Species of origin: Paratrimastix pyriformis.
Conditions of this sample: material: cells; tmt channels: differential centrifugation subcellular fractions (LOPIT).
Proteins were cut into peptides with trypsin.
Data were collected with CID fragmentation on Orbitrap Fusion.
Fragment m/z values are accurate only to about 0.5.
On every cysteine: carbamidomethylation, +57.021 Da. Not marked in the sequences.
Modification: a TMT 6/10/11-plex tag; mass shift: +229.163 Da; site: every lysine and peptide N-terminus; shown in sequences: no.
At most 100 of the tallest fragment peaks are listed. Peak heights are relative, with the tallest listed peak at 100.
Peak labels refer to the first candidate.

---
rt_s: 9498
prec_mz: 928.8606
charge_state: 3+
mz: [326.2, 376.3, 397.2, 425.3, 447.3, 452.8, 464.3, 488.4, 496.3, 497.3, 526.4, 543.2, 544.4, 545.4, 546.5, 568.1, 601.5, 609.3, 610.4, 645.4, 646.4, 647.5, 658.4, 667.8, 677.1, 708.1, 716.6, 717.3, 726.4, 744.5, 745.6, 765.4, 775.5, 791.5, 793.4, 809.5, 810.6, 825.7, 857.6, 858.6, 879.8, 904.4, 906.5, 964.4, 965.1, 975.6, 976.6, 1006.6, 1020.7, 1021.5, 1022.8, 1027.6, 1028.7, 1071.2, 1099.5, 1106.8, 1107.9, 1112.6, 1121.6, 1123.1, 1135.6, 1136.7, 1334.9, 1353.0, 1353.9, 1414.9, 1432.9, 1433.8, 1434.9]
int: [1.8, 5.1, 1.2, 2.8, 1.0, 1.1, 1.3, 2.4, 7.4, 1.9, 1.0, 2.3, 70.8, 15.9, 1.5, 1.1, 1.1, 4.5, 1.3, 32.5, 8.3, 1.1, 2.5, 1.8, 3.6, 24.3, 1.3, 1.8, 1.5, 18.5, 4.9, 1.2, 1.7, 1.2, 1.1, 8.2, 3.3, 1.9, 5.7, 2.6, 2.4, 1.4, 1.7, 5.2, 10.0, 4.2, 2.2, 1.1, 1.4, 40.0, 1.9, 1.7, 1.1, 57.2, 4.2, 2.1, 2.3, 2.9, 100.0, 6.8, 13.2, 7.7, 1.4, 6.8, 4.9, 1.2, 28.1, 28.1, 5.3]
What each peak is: y1 at 376.3, y3 at 544.4, y4 at 645.4, y5 at 744.5, y6 at 857.6, y11 at 1353.0, y11^2 at 677.1, b7 at 975.6, b8 at 1135.6, b11 at 1432.9, b14^2 at 879.8, b17^2 at 1021.5, y12-18 at 1433.8, b11-18^2 at 708.1, y3 13C at 545.4, y4 13C at 646.4, y5 13C at 745.6, y6 13C at 858.6, b7 13C at 976.6, b8 13C at 1136.7, y11 13C at 1353.9
Best candidate: AYPTLEACPTVPDLVAIVTPAK
Estimated confidence: secure
Modified residues: only the fixed ones
Elemental formula: C122[13C]8H212N26[15N]2O36S
Calculated mass: 2783.5549 Da
Explained intensity: 55%
Backbone bonds with an ion: 9 of 21
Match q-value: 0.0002
From protein: Acetyl-CoA synthetase (PAPYR_6378, A0ABQ8UIG0)
Location: 58-79
Taxon: Paratrimastix pyriformis
Precursor neutral mass: 2783.560 Da
Order taken from the database: A1-A7, P9-V11, P12-L14, V15-A16, P20-A21